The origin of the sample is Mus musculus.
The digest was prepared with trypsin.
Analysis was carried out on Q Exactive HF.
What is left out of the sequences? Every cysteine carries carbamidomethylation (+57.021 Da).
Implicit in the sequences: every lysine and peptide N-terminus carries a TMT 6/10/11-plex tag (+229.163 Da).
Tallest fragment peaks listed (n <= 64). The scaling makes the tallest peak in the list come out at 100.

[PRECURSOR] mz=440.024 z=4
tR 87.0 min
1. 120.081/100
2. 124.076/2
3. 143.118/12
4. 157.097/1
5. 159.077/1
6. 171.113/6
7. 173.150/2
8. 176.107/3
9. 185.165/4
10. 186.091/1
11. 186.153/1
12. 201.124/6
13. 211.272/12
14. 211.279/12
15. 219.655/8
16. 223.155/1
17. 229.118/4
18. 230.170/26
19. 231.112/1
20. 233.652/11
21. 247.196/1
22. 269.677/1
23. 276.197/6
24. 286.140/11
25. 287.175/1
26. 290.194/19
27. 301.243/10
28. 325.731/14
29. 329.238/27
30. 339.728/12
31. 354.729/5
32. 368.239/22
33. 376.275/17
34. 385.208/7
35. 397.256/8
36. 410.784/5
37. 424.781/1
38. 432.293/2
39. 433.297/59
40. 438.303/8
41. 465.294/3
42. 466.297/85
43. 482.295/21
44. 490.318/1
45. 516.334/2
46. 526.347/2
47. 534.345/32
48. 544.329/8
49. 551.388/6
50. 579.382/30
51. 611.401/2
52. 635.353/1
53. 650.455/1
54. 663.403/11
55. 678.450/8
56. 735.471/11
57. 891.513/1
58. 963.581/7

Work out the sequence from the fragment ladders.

Precursor: m/z 440.024; charge: 4+; neutral mass: 1756.067 Da.

Take water plus a proton (19.018) as the start and read the y series from the C-terminus:
y1 376.275: +357.257 = K(+229.16)
y2 433.297: +57.022 = G
y3 534.345: +101.048 = T
MH+ exceeds the last y ion by 1222.73, corresponding to residues left unassigned

With a proton (1.007) as the starting point, the b ladder from the N-terminus reads:
b1 329.238: +328.231 = V with the terminal +229.16
b2 466.297: +137.059 = H
b3 579.382: +113.085 = L/I
b4 678.450: +99.068 = V
b5 735.471: +57.021 = G
b7 963.581: +228.110 = a gap that could be D + L/I, or E + V, or M + P

The complement of y 534.345 lies 260.16 from b 963.581: a gap that could be F + L/I

Together the steps give VHLVG[gap 228.110][gap 260.16]TGK, with each open stretch written as its mass. Mass does not tell L from I, so L stands for either.

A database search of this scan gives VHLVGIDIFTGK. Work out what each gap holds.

Gap 228.110 -> ID (228.111)
Gap 260.16 -> IF (260.152)
Calculated mass 1756.065 Da; observed 1756.067 Da.

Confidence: 0.99
Peak labels:
  120.081 imm. F
  466.297 b(2)
  433.297 y(2)
  534.345 y(3)
  579.382 b(3)
  329.238 b(1)
  230.170 whole tag
  368.239 b(5)^2
  482.295 b(7)^2
  290.194 b(3)^2
  376.275 y(1)
  339.728 b(4)^2
  143.118 int GI-CO
  233.652 b(2)^2
  735.471 b(5)
  286.140 int GID
  663.403 y(4)-H2O
  301.243 a(1)
  438.303 a(2)
  678.450 b(4)
  963.581 b(7)
  385.208 int VGID
  171.113 int GI
  201.124 int ID-CO
  551.388 a(3)
  229.118 int ID
  516.334 y(3)-H2O
  157.097 int VG
  891.513 y(6)-H2O
  424.781 b(6)^2
  650.455 a(4)
  159.077 int TG